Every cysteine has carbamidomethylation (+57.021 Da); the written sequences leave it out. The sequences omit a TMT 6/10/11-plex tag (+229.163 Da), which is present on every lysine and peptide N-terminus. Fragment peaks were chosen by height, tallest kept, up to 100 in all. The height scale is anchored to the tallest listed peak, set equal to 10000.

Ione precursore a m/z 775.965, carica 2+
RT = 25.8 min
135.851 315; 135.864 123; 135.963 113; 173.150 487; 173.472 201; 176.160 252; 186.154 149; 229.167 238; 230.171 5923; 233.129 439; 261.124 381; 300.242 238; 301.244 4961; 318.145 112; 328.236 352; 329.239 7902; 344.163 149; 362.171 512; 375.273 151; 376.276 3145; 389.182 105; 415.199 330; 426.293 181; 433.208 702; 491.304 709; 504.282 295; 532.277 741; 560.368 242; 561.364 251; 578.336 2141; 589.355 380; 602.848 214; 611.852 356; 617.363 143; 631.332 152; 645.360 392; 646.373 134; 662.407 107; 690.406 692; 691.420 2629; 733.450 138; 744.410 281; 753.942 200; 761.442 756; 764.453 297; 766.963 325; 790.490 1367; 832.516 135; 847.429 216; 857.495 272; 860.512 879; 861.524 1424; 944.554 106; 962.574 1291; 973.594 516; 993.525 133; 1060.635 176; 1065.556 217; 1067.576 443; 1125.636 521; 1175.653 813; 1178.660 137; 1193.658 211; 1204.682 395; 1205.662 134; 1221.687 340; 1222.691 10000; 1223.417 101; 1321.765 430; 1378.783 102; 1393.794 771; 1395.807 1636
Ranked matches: {"VPYTAVLSDK": "99%"}
Calculated monoisotopic mass: 1549.9121 Da
Matched intensity: 84%
Bond coverage: 9 of 9
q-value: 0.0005
From protein: Uncharacterized protein (CHLRE_01g050700v5, A0A2K3E810)
Taxon: Chlamydomonas reinhardtii
Neutral mass: 1549.915 Da
Peak labels:
230.171 intact tag
233.129 internal-PY-CO
261.124 internal-PY
301.244 a1
329.239 b1
344.163 internal-PYT-H2O
362.171 internal-PYT
376.276 y1
426.293 b2
433.208 internal-PYTA
491.304 y2
532.277 internal-PYTAV
561.364 a3
578.336 y3
589.355 b3
602.848 y9-H2O²⁺
611.852 y9²⁺
645.360 internal-PYTAVL
662.407 a4
690.406 b4
691.420 y4
733.450 a5
761.442 b5
766.963 p-H2O²⁺
790.490 y5
832.516 a6
860.512 b6
861.524 y6
962.574 y7
973.594 b7
1060.635 b8
1125.636 y8
1175.653 b9
1204.682 y9-H2O
1205.662 y9-NH3
1222.691 y9

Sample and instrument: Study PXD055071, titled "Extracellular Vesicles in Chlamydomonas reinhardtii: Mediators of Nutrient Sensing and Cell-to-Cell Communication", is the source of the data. The material is from Chlamydomonas reinhardtii. Digestion was done with trypsin. Instrument = Orbitrap Fusion; fragmentation = HCD.